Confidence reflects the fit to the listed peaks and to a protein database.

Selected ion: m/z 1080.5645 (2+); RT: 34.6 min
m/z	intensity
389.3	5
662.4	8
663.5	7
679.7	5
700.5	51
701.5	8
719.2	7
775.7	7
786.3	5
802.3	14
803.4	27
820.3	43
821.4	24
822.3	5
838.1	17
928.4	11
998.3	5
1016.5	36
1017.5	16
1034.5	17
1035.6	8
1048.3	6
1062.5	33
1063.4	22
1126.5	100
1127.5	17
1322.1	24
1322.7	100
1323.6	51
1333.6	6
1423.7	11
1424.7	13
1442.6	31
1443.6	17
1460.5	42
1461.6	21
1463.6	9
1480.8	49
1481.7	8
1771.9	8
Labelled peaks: 389.3 (y3 +IEK), 700.5 (y6 +PLT), 928.4 (y8 +EV), 1126.5 (y10 +PT), 1322.7 (y12 +PV), 1423.7 (y13 +T), 1480.8 (y14 +G), 838.1 (b8), 1034.5 (b10 +PV), 1460.5 (b14), 1771.9 (b17 +PLT), 719.2 (b7-H2O), 820.3 (b8-H2O), 1016.5 (b10-H2O), 1442.6 (b14-H2O), 1333.6 (a13), 701.5 (y6 isotope), 1017.5 (b10-H2O isotope), 1035.6 (b10 isotope), 1127.5 (y10 isotope), 1323.6 (y12 isotope), 1461.6 (b14 isotope), 1481.7 (y14 isotope)
Peptide: ANTETYGTPVPTEVPLTIEK
Estimated confidence: 90%
Calculated monoisotopic mass: 2159.0998 Da
Backbone bonds with an ion: 7 of 19
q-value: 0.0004
Residues whose order the peaks leave open: A1-Y6, P9-V10, P11-T12, E13-V14, P15-T17, I18-K20

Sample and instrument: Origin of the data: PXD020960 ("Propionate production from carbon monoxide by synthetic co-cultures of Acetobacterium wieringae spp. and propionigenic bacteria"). The study covers Acetobacterium wieringae and Anaerotignum neopropionicum DSM 3847. The sample: strain: Acetobacterium wieringae strain JM + Anaerotignum neopropionicum DSM 3847; material: cell pellet; treatment: carbon monoxide with 20 mM acetate; medium: basal medium with 1 mM formate, 0.1 g/L yeast extract, 20 mM acetate, CO/N2/CO2 (50:30:20) headspace; time: day 15; extract: SDS lysate, in-gel trypsin digest; fraction: gel slice 2. Proteins were digested with trypsin. These are CID spectra acquired on LTQ Orbitrap. Fragment m/z values are accurate only to about 0.5.